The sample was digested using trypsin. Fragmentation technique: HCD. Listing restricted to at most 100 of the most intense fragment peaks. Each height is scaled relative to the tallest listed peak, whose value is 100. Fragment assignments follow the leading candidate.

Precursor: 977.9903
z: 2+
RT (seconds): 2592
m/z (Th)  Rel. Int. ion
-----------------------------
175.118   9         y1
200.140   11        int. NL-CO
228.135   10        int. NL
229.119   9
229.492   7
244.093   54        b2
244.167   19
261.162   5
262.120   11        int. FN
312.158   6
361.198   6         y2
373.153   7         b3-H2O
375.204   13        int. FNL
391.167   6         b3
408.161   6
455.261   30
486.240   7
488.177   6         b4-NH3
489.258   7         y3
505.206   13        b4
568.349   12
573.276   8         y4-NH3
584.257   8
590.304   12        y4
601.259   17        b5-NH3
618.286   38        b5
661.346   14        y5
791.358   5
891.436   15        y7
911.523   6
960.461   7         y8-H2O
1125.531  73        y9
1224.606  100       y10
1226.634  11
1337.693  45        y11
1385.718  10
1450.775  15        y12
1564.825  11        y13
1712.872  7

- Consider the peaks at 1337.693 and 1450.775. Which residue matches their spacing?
  Taking the difference yields 113.082, in agreement with leucine or isoleucine (L/I), residue mass 113.084.

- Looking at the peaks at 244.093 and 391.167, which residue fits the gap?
  Gap of 147.074 observed, consistent with residue mass 147.068 for phenylalanine (F).

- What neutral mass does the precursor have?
  The neutral mass is 1953.966 Da, from (m/z − 1.00728) × 2.

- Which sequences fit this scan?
  #1 DQFNLIVFSTEATQWR - 99%

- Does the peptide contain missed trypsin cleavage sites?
  It has none.

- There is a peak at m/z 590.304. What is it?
  m/z 590.304 is due to y4, that is, the last 4 residues (TQWR), charge 1+.